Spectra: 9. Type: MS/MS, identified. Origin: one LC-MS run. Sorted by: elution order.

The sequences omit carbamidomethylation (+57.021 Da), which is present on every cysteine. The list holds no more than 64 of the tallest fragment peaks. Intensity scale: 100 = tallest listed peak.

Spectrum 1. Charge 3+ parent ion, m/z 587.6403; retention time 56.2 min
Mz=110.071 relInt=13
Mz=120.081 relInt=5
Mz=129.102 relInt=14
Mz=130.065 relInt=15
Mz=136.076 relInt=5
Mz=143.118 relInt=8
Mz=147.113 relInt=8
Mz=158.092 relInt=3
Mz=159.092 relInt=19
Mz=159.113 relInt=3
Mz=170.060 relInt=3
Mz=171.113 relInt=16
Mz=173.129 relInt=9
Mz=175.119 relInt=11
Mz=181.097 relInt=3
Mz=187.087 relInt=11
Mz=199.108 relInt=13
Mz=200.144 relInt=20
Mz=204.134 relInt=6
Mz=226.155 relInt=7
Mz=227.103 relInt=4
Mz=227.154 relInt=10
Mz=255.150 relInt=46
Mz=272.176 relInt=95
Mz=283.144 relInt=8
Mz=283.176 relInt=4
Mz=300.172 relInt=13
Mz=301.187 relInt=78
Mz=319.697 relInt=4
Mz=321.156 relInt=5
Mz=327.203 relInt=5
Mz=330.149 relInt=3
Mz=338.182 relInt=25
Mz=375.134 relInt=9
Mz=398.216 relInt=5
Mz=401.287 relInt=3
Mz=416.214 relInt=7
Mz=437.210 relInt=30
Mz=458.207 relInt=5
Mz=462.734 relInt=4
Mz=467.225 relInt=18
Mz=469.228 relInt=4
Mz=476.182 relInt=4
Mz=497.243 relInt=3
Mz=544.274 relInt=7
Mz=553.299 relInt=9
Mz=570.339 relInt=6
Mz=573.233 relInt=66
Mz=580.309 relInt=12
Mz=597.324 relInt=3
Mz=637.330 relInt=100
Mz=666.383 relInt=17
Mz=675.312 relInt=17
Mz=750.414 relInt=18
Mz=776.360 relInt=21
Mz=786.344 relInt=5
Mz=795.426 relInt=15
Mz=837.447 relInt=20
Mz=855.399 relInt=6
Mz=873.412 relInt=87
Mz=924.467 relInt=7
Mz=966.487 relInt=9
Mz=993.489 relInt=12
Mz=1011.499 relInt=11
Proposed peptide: TPKPELEESLGIEYR [high, 99%]
PTMs: none
Elemental formula: C78H125N19O27
Calculated monoisotopic mass: 1759.8992 Da
Mass error: -0.1 ppm
Peak annotations: y5 (637.330), y2 (338.182), y7 (837.447), y6 (750.414), y3 (467.225), b6 (666.383), a2 (171.113), b7 (795.426), b2 (199.108), y4 (580.309), b9-H2O (993.489), y1 (175.119), b9 (1011.499), b5 (553.299), y8 (966.487), b8 (924.467), y2-NH3 (321.156), imm(Y) (136.076), b3 (327.203), b7^2+ (398.216), internal-PELE (469.228), b8^2+ (462.734), y1-NH3 (158.092), b9-H2O^2+ (497.243), b2-H2O (181.097)
Apparently also in the isolation window: WLPTMQDPGK [z=2] - y1 (147.113), y2 (204.134), b2 (300.172), y3 (301.187), y4 (416.214), y5 (544.274), y6 (675.312), y7 (776.360), y8 (873.412)

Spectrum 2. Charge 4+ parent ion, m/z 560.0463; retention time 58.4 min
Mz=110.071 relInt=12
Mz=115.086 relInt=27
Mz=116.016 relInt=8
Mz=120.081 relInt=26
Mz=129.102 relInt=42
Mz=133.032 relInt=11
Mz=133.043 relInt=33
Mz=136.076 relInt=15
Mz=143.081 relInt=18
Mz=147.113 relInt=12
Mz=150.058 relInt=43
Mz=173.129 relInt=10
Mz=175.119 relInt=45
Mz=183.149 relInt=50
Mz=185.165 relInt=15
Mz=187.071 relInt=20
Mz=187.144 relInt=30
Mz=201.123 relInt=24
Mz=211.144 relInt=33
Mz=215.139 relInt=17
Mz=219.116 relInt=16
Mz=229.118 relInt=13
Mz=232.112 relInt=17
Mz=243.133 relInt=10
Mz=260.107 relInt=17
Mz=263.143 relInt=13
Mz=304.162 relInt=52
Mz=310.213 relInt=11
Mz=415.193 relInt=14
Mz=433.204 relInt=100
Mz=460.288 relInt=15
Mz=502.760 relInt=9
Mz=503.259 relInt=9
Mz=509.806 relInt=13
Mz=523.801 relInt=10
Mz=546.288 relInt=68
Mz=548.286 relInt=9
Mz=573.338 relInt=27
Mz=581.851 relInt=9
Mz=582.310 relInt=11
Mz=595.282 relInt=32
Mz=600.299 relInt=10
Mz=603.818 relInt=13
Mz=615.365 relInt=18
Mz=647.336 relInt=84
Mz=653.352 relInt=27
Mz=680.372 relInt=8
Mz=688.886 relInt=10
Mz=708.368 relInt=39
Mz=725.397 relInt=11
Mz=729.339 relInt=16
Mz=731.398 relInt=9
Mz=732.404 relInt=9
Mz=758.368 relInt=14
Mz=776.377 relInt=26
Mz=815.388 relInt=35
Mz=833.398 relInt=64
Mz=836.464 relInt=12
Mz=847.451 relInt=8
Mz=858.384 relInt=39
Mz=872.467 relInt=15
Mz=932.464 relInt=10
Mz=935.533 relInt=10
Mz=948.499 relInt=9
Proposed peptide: AAISHDIKPIVCVGETLEER [high, 99%]
PTMs: only the fixed ones
Elemental formula: C96H161N27O32S
Calculated monoisotopic mass: 2236.1522 Da
Mass error: +1.8 ppm
Peak annotations: y3 (433.204), y5 (647.336), y4 (546.288), y7 (833.398), y2 (304.162), internal-PI-CO (183.149), y1 (175.119), b7 (708.368), y7-H2O (815.388), internal-PI (211.144), imm(C(cam)) (133.043), b6 (595.282), internal-TL-CO (187.144), b12^2+ (653.352), b11^2+ (573.338), a2 (115.086), y6 (776.377), internal-IS (201.123), internal-GE (187.071), b2 (143.081), internal-VC-CO (232.112), internal-TL (215.139), internal-VC (260.107), y3-H2O (415.193), y6-H2O (758.368), internal-DI (229.118), imm(H) (110.071), b8 (836.464), internal-PIV (310.213), y8 (932.464), b10^2+ (523.801), internal-LE (243.133), internal-IS-CO (173.129), b14^2+ (731.398), a7 (680.372)

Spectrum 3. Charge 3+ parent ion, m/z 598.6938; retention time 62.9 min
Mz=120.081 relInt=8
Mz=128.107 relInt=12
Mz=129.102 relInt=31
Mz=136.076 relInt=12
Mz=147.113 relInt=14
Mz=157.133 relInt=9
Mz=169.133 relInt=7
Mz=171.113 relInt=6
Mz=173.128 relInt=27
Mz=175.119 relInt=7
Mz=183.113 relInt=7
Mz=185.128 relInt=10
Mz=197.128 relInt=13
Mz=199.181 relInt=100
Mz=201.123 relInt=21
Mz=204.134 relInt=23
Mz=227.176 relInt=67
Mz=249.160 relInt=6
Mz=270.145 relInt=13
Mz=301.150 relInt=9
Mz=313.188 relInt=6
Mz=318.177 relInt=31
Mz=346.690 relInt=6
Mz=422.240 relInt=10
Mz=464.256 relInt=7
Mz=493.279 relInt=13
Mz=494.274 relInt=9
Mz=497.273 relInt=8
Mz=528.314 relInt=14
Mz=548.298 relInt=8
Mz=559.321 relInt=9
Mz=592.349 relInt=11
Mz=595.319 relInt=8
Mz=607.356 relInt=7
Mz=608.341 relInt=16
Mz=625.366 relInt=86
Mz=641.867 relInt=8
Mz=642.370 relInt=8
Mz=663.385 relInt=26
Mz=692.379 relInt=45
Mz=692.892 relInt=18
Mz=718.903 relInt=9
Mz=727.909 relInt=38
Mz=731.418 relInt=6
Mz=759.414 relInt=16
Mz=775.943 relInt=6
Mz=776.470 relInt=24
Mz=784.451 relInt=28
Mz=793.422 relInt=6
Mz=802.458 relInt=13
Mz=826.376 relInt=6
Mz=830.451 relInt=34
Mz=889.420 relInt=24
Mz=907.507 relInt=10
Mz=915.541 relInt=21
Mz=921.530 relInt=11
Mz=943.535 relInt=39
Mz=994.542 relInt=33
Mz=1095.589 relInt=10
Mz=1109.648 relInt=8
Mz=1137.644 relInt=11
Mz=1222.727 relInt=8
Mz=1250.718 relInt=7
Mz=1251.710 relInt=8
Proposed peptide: LLIATGSRPFIPPINGK [high, 99%]
PTMs: none
Elemental formula: C84H140N22O21
Calculated monoisotopic mass: 1793.0563 Da
Mass error: +1.8 ppm
Peak annotations: a2 (199.181), y6 (625.366), b2 (227.176), y14^2+ (727.909), y3 (318.177), y1-H2O (129.102), y15^2+ (784.451), y2 (204.134), y6-NH3 (608.341), y5 (528.314), y1 (147.113), internal-IA (185.128), internal-PPIN (422.240), internal-IA-CO (157.133), y3-NH3 (301.150), y14-H2O^2+ (718.903), imm(F) (120.081), y12^2+ isotope (642.370), y12^2+ (641.867), y6^2+ (313.188), y15-NH3^2+ (775.943)

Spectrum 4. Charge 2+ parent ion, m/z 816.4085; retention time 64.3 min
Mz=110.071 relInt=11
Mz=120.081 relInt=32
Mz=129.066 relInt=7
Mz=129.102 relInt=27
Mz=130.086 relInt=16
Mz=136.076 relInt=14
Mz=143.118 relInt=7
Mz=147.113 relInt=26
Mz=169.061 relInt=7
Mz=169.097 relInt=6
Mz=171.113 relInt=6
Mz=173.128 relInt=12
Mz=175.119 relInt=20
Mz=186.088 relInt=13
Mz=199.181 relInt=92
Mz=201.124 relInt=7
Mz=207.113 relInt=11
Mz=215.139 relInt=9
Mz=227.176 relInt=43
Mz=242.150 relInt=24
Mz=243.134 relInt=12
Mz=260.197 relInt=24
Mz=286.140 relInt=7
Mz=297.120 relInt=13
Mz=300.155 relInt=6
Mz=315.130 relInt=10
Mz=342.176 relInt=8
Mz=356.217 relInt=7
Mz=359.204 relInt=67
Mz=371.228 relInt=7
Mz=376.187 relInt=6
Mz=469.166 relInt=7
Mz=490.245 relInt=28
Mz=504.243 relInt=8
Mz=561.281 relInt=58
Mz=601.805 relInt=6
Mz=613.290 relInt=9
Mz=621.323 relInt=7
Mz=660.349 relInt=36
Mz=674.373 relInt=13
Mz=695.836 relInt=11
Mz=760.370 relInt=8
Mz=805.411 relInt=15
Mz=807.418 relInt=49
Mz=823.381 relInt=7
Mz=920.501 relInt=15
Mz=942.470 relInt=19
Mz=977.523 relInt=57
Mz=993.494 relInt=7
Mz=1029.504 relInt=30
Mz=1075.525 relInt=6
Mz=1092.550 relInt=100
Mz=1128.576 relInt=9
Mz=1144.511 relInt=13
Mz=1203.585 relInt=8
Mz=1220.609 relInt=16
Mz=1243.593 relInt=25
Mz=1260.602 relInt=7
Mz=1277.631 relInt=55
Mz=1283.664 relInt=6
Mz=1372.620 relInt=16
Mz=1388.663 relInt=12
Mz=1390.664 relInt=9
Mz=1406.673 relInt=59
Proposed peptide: AGLFDVSHMGEVELK [high, 99%]
PTMs: none
Elemental formula: C72H114N18O23S
Calculated monoisotopic mass: 1630.8025 Da
Mass error: -0.0 ppm
Peak annotations: imm(F) (120.081), y9 (1029.504), y1-H2O (129.102), y1 (147.113), y2 (260.197), b3 (242.150), y8 (942.470), y1-NH3 (130.086), b13 (1372.620), y7 (805.411), y6 (674.373), b11 (1144.511), y12^2+ (695.836), imm(H) (110.071), y12 (1390.664), b12-H2O^2+ (613.290), y10 (1128.576), b5 (504.243), y3-H2O (371.228), internal-GEV (286.140), b2 (129.066), internal-LFD (376.187)

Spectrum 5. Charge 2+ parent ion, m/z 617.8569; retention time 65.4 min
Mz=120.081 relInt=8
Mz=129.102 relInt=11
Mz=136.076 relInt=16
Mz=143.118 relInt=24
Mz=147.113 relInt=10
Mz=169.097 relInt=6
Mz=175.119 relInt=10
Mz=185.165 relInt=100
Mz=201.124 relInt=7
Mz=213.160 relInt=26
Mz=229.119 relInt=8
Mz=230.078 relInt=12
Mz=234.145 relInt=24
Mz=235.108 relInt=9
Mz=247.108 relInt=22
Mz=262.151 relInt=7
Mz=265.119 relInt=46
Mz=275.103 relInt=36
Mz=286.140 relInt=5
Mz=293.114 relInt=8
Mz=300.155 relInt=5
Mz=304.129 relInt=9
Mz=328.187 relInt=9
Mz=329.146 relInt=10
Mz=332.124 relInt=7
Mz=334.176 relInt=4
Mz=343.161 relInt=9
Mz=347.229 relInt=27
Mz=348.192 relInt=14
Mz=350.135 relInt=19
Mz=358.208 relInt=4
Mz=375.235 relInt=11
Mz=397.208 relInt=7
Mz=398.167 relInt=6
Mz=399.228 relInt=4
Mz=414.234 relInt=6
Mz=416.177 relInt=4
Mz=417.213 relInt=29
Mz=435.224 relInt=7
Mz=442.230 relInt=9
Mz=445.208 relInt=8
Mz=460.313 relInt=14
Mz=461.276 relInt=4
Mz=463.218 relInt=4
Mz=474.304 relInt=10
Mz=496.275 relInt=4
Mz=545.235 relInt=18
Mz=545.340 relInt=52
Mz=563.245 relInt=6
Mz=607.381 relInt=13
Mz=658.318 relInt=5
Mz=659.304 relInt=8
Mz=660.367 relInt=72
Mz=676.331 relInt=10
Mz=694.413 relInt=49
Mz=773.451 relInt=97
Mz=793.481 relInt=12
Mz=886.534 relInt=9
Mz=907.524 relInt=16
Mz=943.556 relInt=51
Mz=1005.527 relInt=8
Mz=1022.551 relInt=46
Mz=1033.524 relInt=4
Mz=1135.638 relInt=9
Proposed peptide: VLDNVSFILSK [high, 99%]
PTMs: none
Elemental formula: C57H95N13O17
Calculated monoisotopic mass: 1233.6969 Da
Mass error: +1.9 ppm
Peak annotations: a2 (185.165), y6 (694.413), y9 (1022.551), y3 (347.229), b2 (213.160), y2 (234.145), y8 (907.524), y4 (460.313), internal-SFI (348.192), y5 (607.381), y7 (793.481), y1-H2O (129.102), internal-DNV (329.146), y1 (147.113), y10 (1135.638), b3 (328.187), internal-LDN (343.161), b4 (442.230), y9-NH3 (1005.527), imm(F) (120.081), a4 (414.234), internal-SFIL (461.276), internal-VSF (334.176), internal-DNVS (416.177)
Apparently also in the isolation window: EYGIIDAVISR [z=2] - y1 (175.119), y2 (262.151), b2 (293.114), b3 (350.135), y3 (375.235), b4 (463.218), y4 (474.304), y5 (545.340), y6 (660.367), y7 (773.451), y8 (886.534), y9 (943.556)

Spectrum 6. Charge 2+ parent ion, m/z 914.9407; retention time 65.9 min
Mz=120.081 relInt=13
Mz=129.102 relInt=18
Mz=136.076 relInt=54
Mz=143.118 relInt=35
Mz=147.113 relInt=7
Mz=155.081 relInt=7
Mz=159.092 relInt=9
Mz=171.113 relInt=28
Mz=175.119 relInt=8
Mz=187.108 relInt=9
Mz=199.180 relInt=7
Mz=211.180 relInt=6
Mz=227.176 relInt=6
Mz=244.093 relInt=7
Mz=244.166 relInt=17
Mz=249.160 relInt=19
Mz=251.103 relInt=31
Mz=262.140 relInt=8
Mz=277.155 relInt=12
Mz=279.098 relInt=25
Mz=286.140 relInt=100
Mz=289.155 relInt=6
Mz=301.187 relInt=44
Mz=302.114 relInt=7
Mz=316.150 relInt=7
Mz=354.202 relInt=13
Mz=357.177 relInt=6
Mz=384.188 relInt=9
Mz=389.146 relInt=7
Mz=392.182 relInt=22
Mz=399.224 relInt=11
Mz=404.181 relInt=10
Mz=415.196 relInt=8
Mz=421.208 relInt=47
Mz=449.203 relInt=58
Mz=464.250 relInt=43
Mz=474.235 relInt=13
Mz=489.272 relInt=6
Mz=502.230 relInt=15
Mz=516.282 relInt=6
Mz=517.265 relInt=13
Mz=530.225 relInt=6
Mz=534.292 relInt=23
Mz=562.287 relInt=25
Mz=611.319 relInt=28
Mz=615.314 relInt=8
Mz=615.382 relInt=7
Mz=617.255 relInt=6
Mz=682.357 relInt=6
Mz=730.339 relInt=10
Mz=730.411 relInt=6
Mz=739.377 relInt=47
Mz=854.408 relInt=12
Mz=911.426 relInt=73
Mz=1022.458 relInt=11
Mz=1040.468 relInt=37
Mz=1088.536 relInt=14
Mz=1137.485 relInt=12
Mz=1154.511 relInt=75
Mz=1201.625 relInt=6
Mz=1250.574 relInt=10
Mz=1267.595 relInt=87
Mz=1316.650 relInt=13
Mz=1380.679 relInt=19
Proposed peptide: GIDYILNEGDGAFYGPK [high, 99%]
PTMs: none
Elemental formula: C84H121N19O27
Calculated monoisotopic mass: 1827.8679 Da
Mass error: -0.6 ppm
Peak annotations: b3 (286.140), y12 (1267.595), y11 (1154.511), y9 (911.426), b4 (449.203), imm(Y) (136.076), y7 (739.377), a4 (421.208), y3 (301.187), y4 (464.250), y10 (1040.468), a2 (143.118), internal-DY-CO (251.103), y5 (611.319), b2 (171.113), internal-DY (279.098), b5 (562.287), a5 (534.292), internal-IDY (392.182), y13 (1380.679), internal-YI-CO (249.160), y1-H2O (129.102), y2 (244.166), imm(F) (120.081), y8 (854.408), internal-YI (277.155), y11-NH3 (1137.485), y10-H2O (1022.458), y12-NH3 (1250.574), internal-GP (155.081), internal-IL-CO (199.180), y1 (147.113), internal-NE (244.093), y6 (682.357), internal-IL (227.176), internal-LNE (357.177)

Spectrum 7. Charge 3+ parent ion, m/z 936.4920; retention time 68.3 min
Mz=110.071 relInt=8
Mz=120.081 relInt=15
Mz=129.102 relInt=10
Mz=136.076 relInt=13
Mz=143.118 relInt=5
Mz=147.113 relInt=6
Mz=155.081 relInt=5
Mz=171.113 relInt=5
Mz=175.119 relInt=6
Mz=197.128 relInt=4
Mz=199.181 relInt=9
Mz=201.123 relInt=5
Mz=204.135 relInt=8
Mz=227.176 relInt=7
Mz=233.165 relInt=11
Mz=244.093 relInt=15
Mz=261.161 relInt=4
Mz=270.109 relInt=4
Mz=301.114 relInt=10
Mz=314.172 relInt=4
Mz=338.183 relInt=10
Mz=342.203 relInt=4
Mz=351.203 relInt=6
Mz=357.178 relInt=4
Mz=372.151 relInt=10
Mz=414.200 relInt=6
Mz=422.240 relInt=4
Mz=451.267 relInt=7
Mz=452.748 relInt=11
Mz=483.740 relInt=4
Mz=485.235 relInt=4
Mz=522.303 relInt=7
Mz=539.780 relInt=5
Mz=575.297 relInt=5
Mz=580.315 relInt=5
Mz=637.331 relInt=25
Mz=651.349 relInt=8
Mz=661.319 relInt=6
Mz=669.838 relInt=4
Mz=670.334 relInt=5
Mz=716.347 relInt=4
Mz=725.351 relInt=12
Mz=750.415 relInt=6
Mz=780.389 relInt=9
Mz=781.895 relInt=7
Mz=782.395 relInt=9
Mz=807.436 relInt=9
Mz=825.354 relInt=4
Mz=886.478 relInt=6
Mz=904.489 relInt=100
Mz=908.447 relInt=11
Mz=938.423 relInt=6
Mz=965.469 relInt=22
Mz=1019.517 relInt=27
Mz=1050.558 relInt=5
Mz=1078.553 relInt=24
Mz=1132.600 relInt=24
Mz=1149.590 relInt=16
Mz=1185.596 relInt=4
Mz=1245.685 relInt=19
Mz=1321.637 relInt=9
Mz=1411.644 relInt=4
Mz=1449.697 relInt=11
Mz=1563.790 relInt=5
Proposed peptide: SIHLAEEQGLAGDQIIIDPGIGGTAFGK [high, 99%]
PTMs: none
Elemental formula: C124H199N33O41
Calculated monoisotopic mass: 2806.4501 Da
Mass error: +1.4 ppm
Peak annotations: y10 (904.489), y11 (1019.517), y7 (637.331), y12 (1132.600), b10 (1078.553), b9 (965.469), y13 (1245.685), b11 (1149.590), imm(F) (120.081), internal-DQ (244.093), b14^2+ (725.351), b8 (908.447), y10^2+ (452.748), b14 (1449.697), internal-GDQ (301.114), y1-H2O (129.102), internal-AGDQ (372.151), b3 (338.183), b7 (780.389), internal-II-CO (199.181), y9 (807.436), b15^2+ isotope (782.395), b13 (1321.637), y2 (204.135), imm(H) (110.071), b6 (651.349), b5 (522.303), b15^2+ (781.895), internal-II (227.176), b4 (451.267), y1 (147.113), internal-GDQI (414.200), y3 (351.203), b13^2+ (661.319), y10-H2O (886.478), y8 (750.415), b10^2+ (539.780), b11^2+ (575.297), internal-GL (171.113), internal-PG (155.081), internal-GL-CO (143.118), a10 (1050.558), b2 (201.123), y6 (580.315), internal-IID (342.203), internal-LAE (314.172), internal-DQI (357.178), y4 (422.240), internal-DPG (270.109), b14-H2O^2+ (716.347)

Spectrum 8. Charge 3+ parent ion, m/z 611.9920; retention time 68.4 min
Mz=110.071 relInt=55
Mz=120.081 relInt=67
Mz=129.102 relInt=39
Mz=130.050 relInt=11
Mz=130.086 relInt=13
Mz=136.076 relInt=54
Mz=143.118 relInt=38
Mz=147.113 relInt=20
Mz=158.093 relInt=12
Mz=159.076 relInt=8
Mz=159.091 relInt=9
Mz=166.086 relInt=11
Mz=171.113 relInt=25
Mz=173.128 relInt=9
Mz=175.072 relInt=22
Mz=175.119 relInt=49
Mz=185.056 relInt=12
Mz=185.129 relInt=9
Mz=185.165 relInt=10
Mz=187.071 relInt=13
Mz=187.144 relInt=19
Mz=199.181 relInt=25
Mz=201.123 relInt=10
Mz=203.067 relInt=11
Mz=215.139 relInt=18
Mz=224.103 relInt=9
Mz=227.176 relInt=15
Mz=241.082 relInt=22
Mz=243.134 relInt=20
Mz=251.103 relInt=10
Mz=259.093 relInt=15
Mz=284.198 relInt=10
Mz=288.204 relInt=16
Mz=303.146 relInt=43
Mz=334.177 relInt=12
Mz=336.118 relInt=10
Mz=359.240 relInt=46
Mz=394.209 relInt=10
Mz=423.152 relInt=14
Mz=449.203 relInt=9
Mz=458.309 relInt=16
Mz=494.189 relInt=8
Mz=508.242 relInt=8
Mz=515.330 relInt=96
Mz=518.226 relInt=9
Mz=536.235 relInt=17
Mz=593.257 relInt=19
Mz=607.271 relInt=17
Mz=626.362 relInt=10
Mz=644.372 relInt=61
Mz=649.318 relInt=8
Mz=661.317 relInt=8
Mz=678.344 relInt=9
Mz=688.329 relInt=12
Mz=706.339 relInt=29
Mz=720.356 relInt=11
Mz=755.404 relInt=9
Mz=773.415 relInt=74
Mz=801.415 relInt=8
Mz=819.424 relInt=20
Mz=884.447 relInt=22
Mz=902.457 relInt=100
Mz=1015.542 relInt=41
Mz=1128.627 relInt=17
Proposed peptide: VASDYGILIEEEGVALR [high, 99%]
PTMs: none
Elemental formula: C81H132N20O28
Calculated monoisotopic mass: 1832.9520 Da
Mass error: +1.2 ppm
Peak annotations: y8 (902.457), y5 (515.330), y7 (773.415), y6 (644.372), imm(Y) (136.076), y1 (175.119), y3 (359.240), y9 (1015.542), a2 (143.118), b7 (706.339), b2 (171.113), internal-IL-CO (199.181), internal-SD-CO (175.072), internal-EE-H2O (241.082), y8-H2O (884.447), b8 (819.424), internal-IE (243.134), b6 (593.257), internal-IE-CO (215.139), y10 (1128.627), b5 (536.235), y4 (458.309), y2 (288.204), internal-EE (259.093), internal-IL (227.176), internal-SDYG (423.152), internal-EG (187.071), internal-YGI (334.177), b7-H2O (688.329), internal-SD-H2O (185.056), y1-NH3 (158.093), internal-SD (203.067), internal-GIL (284.198), y6-H2O (626.362), internal-DYG (336.118), y7-H2O (755.404), internal-DYGI (449.203), internal-AL (185.129), b5-H2O (518.226), a7 (678.344), b8-H2O (801.415), a5 (508.242), internal-AS (159.076)

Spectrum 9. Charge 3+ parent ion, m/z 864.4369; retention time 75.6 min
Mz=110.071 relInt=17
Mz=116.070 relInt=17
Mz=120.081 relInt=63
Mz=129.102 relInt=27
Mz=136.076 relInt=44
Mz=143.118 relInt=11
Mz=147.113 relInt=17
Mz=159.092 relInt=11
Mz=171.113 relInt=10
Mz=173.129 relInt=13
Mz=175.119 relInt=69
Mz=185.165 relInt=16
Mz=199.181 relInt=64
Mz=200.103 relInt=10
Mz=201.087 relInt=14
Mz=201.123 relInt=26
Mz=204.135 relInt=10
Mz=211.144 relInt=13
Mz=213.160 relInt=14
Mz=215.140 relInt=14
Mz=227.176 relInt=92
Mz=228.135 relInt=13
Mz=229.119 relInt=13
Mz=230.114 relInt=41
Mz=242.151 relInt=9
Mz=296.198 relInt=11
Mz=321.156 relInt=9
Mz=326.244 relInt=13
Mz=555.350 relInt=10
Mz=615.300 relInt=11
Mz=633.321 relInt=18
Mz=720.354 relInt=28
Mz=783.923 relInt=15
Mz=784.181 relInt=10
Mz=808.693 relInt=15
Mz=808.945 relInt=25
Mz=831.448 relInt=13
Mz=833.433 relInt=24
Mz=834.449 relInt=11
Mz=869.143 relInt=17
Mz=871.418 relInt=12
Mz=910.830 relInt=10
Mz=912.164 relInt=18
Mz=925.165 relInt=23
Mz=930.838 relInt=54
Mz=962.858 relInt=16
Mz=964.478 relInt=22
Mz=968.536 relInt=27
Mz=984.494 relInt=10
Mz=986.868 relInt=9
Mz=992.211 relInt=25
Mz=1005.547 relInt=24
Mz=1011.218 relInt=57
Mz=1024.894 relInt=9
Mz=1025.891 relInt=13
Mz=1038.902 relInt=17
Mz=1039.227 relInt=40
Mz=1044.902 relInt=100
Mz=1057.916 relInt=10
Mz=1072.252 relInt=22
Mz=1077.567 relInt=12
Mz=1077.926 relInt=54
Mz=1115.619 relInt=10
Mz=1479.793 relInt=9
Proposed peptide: AEVTDVANAILDGSSAIMLSGETAAGK [fairly high, 90%]
PTMs: none
Elemental formula: C108H183N29O42S
Calculated monoisotopic mass: 2590.2796 Da
Mass error: +3.6 ppm
Peak annotations: y8 (720.354), y1-H2O (129.102), y9 (833.433), y10 (964.478), y7 (633.321), y1 (147.113), b2 (201.087), y11 (1077.567), b9 (871.418), b6 (615.300), b10 (984.494), y2 (204.135)

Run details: Enzyme used for proteolysis: trypsin. The spectra come from Orbitrap Exploris 480, and fragmentation was by HCD.